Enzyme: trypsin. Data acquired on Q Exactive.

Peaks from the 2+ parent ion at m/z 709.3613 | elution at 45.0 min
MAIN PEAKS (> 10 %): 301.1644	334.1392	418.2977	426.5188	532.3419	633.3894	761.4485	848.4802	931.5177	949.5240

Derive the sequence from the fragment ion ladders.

Given a precursor m/z of 709.3613 and a charge of 2+, the neutral mass equals 1416.708 Da.

b-ion ladder, read starting at the N-terminus, from a single proton (1.007):
b1 418.2977: +417.2904 = L/I with the terminal +304.21
b2 532.3419: +114.0442 = N
b3 633.3894: +101.0475 = T
b4 761.4485: +128.0591 = Q
b5 848.4802: +87.0317 = S
b6 949.5240: +101.0438 = T
Subtracting water and the last b ion from MH+: 450.18 = a gap (residues unknown)

Putting the steps together: [+304.2071]-LNTQST[450.18 Da]. This is not a full sequence. Any L could be I.

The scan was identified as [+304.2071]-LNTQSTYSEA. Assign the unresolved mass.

YSEA accounts for the 450.18 gap (calc. 450.175).
Calculated mass 1416.706 Da; observed 1416.708 Da.

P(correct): 0.99
Fragment matches: b1 at 418.2977 | b2 at 532.3419 | b3 at 633.3894 | b4 at 761.4485 | b5 at 848.4802 | b6-H2O at 931.5177 | b6 at 949.5240